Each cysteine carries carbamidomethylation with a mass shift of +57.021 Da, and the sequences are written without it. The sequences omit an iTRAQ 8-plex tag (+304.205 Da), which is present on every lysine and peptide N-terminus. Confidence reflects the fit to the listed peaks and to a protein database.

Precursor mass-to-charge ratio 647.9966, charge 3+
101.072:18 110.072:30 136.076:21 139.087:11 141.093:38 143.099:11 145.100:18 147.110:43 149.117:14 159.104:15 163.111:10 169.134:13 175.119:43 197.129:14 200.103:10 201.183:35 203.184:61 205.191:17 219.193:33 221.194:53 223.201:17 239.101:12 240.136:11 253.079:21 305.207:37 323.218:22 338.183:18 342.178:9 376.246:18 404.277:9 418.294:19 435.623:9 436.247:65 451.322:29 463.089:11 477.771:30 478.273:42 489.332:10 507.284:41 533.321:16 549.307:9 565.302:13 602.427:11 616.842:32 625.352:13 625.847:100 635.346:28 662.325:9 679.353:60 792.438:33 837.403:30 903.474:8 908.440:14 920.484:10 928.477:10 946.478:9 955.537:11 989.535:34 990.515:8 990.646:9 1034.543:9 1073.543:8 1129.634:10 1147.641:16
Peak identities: 175.119 -> y1, 338.183 -> y2, 565.302 -> y4, 679.353 -> y5, 792.438 -> y6, 920.484 -> y7, 1034.543 -> y8, 436.247 -> b1, 507.284 -> b2, 635.346 -> b3, 837.403 -> b5, 908.440 -> b6, 662.325 -> y5-NH3, 903.474 -> y7-NH3, 342.178 -> int INN, 101.072 -> imm. Q, 136.076 -> imm. Y
Peptide candidates:
1. MAQSDANQINNLYR (almost certain)
Modifications: only the fixed ones; Elemental formula: C74[13C]7H132N25[15N]O27S; Calculated mass: 1940.9681 Da; Precursor mass error: -0.1 ppm; Bond coverage: 11 of 13; Order taken from the database: S4-D5, N11-L12

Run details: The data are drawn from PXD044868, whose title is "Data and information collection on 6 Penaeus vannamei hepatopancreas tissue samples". organism=Penaeus vannamei. Recorded for this sample: material: hepatopancreas; treatment: white spot syndrome virus infection; time: 12 h post infection. Digestion was done with trypsin. Spectra from Q Exactive HF.